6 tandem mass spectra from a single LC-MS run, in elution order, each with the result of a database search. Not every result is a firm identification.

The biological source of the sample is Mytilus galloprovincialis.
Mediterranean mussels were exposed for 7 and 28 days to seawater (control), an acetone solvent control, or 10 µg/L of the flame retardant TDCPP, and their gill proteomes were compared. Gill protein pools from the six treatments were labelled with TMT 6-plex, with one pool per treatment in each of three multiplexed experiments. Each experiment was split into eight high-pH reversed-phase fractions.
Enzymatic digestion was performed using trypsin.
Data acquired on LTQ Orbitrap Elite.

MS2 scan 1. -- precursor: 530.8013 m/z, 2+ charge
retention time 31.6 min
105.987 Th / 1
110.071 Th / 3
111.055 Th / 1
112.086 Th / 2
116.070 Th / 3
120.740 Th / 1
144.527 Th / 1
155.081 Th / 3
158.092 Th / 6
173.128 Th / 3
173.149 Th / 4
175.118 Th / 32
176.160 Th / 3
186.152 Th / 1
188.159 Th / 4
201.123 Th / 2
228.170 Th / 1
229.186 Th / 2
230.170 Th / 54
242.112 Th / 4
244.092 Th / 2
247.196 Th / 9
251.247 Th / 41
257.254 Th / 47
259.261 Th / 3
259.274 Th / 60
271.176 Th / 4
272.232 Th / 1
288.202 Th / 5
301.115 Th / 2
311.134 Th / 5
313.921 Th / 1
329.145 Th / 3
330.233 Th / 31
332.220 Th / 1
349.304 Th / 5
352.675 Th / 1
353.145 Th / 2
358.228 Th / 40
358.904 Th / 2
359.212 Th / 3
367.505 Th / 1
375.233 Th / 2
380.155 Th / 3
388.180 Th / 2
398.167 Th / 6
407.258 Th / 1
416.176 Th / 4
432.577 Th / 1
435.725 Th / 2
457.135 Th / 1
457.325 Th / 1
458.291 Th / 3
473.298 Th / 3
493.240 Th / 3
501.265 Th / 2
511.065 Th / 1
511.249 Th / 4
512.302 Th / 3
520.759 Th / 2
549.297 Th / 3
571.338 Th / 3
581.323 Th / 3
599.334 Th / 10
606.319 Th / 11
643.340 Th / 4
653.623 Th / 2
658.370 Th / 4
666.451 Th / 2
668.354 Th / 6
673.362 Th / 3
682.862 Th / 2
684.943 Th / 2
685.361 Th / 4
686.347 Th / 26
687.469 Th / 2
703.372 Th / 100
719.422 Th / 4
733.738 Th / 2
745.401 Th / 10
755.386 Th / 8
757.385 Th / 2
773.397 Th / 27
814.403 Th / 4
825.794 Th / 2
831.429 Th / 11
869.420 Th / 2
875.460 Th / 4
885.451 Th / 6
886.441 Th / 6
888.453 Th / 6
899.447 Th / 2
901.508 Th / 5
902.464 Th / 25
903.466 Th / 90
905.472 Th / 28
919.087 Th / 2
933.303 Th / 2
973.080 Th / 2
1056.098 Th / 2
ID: [TMT6plex]-QPGSSSIR, probability 95%
Precursor error: +0.5 ppm
Share of listed intensity explained: 45%
Cleavages seen: 7 of 7
Observed mass: 1059.588 Da
Order taken from the database: none
Assignments: 175.118 = y1, 288.202 = y2, 375.233 = y3, 549.297 = y5, 606.319 = y6, 703.372 = y7, 358.228 = b1, 512.302 = b3, 599.334 = b4, 773.397 = b6, 158.092 = y1-NH3, 271.176 = y2-NH3, 685.361 = y7-H2O, 686.347 = y7-NH3, 581.323 = b4-H2O, 668.354 = b5-H2O, 755.386 = b6-H2O, 330.233 = a1, 571.338 = a4, 745.401 = a6, 242.112 = internal PGS, 329.145 = internal PGSS, 416.176 = internal PGSSS, 112.086 = R-NH3 immonium, 230.170 = tag ion

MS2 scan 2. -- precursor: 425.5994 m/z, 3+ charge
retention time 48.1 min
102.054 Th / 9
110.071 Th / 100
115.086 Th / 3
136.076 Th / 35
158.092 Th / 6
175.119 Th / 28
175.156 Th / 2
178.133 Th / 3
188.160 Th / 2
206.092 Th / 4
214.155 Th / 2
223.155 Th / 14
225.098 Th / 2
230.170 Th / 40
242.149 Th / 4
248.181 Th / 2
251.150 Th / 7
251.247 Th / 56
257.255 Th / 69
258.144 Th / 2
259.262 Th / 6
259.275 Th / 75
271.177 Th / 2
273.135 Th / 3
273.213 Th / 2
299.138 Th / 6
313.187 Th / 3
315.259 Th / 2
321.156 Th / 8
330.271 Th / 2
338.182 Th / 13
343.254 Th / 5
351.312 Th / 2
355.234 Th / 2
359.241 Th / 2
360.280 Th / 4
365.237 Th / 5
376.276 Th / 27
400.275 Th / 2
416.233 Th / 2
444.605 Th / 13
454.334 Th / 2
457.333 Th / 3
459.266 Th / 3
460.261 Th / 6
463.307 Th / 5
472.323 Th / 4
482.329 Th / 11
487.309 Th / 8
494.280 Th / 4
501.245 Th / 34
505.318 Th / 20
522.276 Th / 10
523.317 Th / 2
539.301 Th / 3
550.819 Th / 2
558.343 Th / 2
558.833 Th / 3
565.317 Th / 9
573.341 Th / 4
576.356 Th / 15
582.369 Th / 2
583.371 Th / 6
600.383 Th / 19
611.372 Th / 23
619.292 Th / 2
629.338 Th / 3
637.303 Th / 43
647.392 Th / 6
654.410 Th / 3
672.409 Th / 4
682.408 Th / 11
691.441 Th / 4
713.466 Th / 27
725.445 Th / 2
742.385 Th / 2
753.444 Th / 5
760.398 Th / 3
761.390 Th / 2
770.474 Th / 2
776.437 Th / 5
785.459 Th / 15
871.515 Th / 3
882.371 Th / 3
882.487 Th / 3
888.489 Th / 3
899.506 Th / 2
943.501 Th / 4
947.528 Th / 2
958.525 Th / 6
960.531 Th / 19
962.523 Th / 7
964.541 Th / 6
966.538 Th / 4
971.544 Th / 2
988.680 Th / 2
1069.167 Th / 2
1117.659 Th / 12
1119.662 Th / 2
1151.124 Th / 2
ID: [TMT6plex]-LREAAEK[TMT6plex], probability 90%
Precursor error: +0.3 ppm
Share of listed intensity explained: 20%
Cleavages seen: 6 of 6
Observed mass: 1273.776 Da
Order taken from the database: none
Assignments: 376.276 = y1, 505.318 = y2, 576.356 = y3, 647.392 = y4, 776.437 = y5, 343.254 = b1, 770.474 = b5, 899.506 = b6, 487.309 = y2-H2O, 558.343 = y3-H2O, 482.329 = b2-NH3, 611.372 = b3-NH3, 682.408 = b4-NH3, 753.444 = b5-NH3, 882.487 = b6-NH3, 315.259 = a1, 871.515 = a6, 102.054 = E immonium, 230.170 = tag ion

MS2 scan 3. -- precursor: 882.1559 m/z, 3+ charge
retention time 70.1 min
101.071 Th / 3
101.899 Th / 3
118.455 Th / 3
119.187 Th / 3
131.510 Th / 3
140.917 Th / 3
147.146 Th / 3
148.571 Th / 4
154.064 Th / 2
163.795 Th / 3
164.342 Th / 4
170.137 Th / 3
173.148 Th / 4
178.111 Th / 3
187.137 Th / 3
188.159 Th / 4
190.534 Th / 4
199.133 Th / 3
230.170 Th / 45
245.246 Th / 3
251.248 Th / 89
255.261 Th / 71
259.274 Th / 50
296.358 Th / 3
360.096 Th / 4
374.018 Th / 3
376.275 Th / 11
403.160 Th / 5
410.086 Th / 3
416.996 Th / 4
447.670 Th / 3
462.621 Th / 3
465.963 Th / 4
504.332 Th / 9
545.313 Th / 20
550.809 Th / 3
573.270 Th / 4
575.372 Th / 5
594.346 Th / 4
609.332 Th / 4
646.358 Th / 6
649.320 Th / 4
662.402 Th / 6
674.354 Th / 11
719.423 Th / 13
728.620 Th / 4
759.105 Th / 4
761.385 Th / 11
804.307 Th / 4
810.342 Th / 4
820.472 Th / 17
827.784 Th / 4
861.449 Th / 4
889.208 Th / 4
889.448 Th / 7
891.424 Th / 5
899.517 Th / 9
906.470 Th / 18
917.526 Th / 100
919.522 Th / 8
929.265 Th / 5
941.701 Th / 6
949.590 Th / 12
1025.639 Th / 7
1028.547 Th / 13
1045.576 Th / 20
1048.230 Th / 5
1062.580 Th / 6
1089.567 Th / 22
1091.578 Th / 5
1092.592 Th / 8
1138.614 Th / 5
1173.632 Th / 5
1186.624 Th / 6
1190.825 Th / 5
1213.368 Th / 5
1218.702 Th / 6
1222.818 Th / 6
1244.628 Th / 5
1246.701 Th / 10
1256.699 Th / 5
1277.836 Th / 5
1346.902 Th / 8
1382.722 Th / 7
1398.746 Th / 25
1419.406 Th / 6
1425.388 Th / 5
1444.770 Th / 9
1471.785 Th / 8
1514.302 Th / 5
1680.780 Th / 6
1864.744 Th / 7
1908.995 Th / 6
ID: not identified
Observed mass: 2643.446 Da

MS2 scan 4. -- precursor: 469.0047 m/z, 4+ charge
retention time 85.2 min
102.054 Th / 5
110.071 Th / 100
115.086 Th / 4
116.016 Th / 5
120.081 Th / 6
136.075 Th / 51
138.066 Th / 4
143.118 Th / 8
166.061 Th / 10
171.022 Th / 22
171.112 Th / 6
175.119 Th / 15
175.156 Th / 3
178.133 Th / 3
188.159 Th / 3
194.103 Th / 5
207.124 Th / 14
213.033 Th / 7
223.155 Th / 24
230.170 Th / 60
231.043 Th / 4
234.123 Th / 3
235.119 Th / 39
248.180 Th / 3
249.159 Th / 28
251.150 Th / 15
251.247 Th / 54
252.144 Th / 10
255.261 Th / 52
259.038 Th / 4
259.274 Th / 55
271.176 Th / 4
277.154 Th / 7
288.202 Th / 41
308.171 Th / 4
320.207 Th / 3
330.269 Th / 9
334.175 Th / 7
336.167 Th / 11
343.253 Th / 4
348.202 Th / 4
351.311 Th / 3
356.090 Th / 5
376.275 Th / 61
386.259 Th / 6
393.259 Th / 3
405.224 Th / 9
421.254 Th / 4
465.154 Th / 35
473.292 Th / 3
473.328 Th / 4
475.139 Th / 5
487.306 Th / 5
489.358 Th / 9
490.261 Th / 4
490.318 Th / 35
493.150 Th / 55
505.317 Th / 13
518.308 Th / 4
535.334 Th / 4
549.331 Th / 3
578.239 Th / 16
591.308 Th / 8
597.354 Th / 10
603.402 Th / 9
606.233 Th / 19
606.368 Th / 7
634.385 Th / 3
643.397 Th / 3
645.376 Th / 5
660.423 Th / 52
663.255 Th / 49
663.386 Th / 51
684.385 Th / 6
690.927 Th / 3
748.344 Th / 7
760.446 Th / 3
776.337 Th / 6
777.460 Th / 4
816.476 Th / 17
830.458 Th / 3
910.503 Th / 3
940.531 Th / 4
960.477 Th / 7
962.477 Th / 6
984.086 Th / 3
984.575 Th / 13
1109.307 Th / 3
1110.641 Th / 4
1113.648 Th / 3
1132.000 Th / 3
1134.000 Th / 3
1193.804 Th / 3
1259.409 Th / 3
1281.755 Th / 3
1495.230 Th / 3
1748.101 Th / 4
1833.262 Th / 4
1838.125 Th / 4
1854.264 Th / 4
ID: none found
Observed mass: 1871.990 Da

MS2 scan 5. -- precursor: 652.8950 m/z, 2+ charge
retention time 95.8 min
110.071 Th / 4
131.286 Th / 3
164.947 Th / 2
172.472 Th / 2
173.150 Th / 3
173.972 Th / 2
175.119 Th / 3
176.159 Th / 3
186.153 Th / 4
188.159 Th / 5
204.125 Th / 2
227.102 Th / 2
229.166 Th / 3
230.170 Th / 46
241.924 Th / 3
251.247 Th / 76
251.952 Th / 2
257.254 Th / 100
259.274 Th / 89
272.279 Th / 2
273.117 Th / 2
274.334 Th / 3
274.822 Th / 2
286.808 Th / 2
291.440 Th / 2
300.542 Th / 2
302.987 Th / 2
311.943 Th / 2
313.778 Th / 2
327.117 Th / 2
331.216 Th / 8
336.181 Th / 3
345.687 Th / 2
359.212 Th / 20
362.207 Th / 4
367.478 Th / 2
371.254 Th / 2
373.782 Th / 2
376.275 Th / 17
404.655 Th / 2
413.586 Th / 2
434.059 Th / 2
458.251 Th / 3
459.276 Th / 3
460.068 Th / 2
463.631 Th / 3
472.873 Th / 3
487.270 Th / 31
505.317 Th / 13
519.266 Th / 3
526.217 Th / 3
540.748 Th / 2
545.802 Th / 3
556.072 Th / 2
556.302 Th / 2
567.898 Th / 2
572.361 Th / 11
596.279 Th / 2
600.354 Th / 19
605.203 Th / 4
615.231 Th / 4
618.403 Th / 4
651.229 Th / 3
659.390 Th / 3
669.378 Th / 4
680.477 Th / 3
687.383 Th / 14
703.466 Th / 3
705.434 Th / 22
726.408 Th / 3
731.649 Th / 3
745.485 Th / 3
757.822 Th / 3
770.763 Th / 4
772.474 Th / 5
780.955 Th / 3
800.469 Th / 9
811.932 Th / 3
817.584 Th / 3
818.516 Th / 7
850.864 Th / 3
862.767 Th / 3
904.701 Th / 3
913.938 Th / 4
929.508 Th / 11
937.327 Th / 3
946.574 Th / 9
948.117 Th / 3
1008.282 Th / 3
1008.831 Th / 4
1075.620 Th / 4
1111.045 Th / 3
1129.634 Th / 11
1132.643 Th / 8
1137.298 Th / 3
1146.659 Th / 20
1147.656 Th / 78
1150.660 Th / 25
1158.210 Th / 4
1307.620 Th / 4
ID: [TMT6plex]-EQISLEK[TMT6plex], probability 90%
Precursor error: +0.1 ppm
Share of listed intensity explained: 30%
Cleavages seen: 6 of 6
Observed mass: 1303.775 Da
Order taken from the database: none
Assignments: 376.275 = y1, 505.317 = y2, 618.403 = y3, 705.434 = y4, 818.516 = y5, 946.574 = y6, 359.212 = b1, 487.270 = b2, 600.354 = b3, 687.383 = b4, 800.469 = b5, 929.508 = b6, 669.378 = b4-H2O, 331.216 = a1, 459.276 = a2, 572.361 = a3, 659.390 = a4, 772.474 = a5, 230.170 = tag ion

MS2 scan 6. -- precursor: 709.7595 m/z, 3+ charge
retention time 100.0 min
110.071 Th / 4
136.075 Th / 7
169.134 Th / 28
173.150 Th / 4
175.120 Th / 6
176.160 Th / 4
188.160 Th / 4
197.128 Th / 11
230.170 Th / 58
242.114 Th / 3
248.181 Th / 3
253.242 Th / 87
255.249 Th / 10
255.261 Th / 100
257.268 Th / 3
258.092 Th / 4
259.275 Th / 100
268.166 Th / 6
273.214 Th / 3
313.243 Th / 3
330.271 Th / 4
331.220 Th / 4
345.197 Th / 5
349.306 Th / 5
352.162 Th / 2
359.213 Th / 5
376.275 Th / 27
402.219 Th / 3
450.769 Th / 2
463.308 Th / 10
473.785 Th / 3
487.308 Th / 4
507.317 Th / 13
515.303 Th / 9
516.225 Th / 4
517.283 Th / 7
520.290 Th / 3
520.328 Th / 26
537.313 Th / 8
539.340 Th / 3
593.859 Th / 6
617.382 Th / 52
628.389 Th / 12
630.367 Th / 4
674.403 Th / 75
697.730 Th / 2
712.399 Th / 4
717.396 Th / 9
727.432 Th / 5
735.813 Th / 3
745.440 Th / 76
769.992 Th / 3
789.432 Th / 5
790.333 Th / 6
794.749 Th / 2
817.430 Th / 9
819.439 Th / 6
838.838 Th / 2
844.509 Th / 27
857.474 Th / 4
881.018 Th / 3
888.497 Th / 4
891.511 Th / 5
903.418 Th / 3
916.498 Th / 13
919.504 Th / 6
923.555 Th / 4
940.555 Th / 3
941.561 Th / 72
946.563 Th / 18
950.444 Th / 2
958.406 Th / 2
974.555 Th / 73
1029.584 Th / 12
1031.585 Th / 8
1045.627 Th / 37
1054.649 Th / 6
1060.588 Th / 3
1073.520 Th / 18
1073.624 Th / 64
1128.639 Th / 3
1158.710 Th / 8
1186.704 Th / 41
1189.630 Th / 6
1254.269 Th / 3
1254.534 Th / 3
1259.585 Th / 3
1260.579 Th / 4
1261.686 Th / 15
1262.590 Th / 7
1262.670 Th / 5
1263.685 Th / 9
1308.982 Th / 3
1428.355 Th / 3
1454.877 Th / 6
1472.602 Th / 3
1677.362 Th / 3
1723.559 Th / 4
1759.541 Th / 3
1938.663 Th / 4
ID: unassigned
Observed mass: 2126.257 Da